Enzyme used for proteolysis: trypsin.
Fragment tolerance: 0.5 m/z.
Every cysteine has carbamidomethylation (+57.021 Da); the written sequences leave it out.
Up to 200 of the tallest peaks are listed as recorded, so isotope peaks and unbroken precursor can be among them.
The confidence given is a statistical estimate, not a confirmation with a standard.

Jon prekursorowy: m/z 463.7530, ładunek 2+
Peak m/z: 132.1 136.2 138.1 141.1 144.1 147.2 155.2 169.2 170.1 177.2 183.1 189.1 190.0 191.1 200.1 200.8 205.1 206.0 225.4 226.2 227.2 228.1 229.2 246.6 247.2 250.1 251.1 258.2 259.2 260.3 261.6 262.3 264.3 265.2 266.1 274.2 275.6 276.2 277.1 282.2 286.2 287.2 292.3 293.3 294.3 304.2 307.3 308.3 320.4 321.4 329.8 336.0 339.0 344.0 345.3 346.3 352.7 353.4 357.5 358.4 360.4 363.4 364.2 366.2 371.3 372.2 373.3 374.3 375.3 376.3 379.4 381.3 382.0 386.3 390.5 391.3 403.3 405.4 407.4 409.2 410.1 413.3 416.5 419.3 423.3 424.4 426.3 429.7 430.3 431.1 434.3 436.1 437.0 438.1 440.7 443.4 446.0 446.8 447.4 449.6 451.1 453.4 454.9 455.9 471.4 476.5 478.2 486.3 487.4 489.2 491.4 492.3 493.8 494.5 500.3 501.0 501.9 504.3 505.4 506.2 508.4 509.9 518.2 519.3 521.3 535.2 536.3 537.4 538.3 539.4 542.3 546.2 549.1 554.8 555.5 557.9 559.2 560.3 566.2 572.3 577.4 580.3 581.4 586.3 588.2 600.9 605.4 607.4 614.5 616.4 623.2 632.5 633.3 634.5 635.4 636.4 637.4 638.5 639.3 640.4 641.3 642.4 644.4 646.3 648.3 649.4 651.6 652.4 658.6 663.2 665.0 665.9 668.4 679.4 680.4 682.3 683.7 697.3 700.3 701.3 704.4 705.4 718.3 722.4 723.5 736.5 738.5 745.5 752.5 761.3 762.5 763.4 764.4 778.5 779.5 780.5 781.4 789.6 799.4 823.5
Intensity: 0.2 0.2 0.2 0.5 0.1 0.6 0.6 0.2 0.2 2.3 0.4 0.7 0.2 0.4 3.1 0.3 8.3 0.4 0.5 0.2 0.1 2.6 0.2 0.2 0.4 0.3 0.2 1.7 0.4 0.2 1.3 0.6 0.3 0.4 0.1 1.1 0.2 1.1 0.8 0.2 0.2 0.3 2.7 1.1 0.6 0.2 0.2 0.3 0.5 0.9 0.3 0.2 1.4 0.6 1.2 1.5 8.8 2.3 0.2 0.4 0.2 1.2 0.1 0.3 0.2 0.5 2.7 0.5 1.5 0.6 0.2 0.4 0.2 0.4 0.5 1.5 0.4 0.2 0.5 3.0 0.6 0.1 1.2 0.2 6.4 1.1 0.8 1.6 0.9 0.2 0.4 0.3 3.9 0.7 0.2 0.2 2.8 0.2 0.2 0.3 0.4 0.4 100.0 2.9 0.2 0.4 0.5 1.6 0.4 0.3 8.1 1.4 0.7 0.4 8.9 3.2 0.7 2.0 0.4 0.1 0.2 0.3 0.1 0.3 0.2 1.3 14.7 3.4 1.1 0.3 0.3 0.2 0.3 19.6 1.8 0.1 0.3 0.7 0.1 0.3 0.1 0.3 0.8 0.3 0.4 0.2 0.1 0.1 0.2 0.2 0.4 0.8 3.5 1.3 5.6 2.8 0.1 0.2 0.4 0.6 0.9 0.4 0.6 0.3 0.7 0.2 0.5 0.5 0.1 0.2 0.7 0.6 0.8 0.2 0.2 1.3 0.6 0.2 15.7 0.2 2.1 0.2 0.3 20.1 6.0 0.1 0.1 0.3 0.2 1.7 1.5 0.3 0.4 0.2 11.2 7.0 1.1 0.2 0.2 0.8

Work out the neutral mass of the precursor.
The neutral mass is 925.491 Da, from (m/z − 1.00728) × 2.

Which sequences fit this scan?
YQVLFEK
Chance of being right: 95%

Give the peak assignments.
423.3 -> y3, 536.3 -> y4, 635.4 -> y5, 292.3 -> b2, 780.5 -> b6, 633.3 -> b5-H2O, 454.9 -> p-H2O^2+, 424.4 -> y3 isotope, 537.4 -> y4 isotope, 636.4 -> y5 isotope, 781.4 -> b6 isotope

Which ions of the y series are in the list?
y3, y4 and y5.